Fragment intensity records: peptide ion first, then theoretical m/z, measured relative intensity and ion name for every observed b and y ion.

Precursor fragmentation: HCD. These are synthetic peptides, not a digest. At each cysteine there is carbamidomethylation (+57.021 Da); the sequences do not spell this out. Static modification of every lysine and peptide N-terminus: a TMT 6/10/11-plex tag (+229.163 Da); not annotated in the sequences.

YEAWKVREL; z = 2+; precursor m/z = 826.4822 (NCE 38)
```
[393.234, 76] <b_1>
[417.246, 15] <y_3>
[516.314, 19] <y_4>
[522.276, 100] <b_2>
[565.848, 32] <y_7²⁺>
[568.829, 39] <b_5²⁺>
[593.313, 61] <b_3>
[618.363, 21] <b_6²⁺>
[630.369, 15] <y_8²⁺>
[696.414, 42] <b_7²⁺>
[760.935, 34] <b_8²⁺>
[779.393, 23] <b_4>
[873.572, 28] <y_5>
[1059.651, 28] <y_6>
[1130.688, 73] <y_7>
[1136.651, 14] <b_5>
[1259.731, 54] <y_8>
```

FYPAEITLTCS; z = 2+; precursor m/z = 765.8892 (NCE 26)
```
[266.081, 46] <y_2>
[367.128, 39] <y_3>
[480.212, 8] <y_4>
[540.302, 12] <b_2>
[708.392, 17] <b_4>
[837.434, 77] <b_5>
[950.518, 100] <b_6>
[1051.566, 64] <b_7>
[1164.650, 83] <b_8>
[1265.698, 55] <b_9>
```

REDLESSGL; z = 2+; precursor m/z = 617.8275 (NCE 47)
```
[132.102, 100] <y_1>
[189.123, 87] <y_2>
[276.155, 9] <y_3>
[372.216, 26] <b_4²⁺>
[386.271, 26] <b_1>
[436.737, 74] <b_5²⁺>
[480.253, 26] <b_6²⁺>
[515.314, 13] <b_2>
[523.769, 4] <b_7²⁺>
[552.280, 9] <b_8²⁺>
[630.341, 91] <b_3>
[743.425, 17] <b_4>
[872.468, 26] <b_5>
```

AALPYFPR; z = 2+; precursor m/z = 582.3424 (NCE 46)
```
[175.119, 18] <y_1>
[272.172, 21] <y_2>
[301.207, 33] <b_1>
[372.244, 68] <b_2>
[419.240, 5] <y_3>
[485.328, 100] <b_3>
[582.303, 2] <y_4>
[679.356, 12] <y_5>
[745.445, 10] <b_5>
[792.440, 3] <y_6>
[863.477, 3] <y_7>
```

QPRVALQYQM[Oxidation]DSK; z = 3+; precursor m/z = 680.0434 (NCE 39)
```
[306.195, 18] <b_3²⁺>
[355.729, 3] <b_4²⁺>
[358.229, 52] <b_1>
[376.276, 29] <y_1>
[391.248, 11] <b_5²⁺>
[427.218, 1] <y_5²⁺>
[447.790, 12] <b_6²⁺>
[455.282, 1] <b_2>
[463.308, 100] <y_2>
[511.819, 56] <b_7²⁺>
[578.335, 38] <y_3>
[593.351, 23] <b_8²⁺>
[611.383, 3] <b_3>
[657.380, 33] <b_9²⁺>
[710.451, 2] <b_4>
[725.370, 4] <y_4>
[730.898, 1] <b_10²⁺>
[788.411, 2] <b_11²⁺>
[840.951, 3] <y_12²⁺>
[853.429, 2] <y_5>
[894.572, 7] <b_6>
[1022.631, 11] <b_7>
[1185.694, 5] <b_8>
[1313.753, 1] <b_9>
[1460.788, 1] <b_10>
```

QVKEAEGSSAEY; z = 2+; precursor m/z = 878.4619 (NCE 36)
```
[182.081, 15] <y_1>
[358.229, 41] <b_1>
[457.297, 24] <b_2>
[572.342, 70] <b_6²⁺>
[600.853, 48] <b_7²⁺>
[644.369, 83] <b_8²⁺>
[687.885, 100] <b_9²⁺>
[723.404, 72] <b_10²⁺>
[787.925, 84] <b_11²⁺>
[814.555, 13] <b_3>
[943.598, 21] <b_4>
[1014.635, 12] <b_5>
[1143.677, 13] <b_6>
[1200.699, 10] <b_7>
[1287.731, 16] <b_8>
[1299.627, 14] <y_10>
[1374.763, 8] <b_9>
[1398.695, 15] <y_11>
[1445.800, 7] <b_10>
```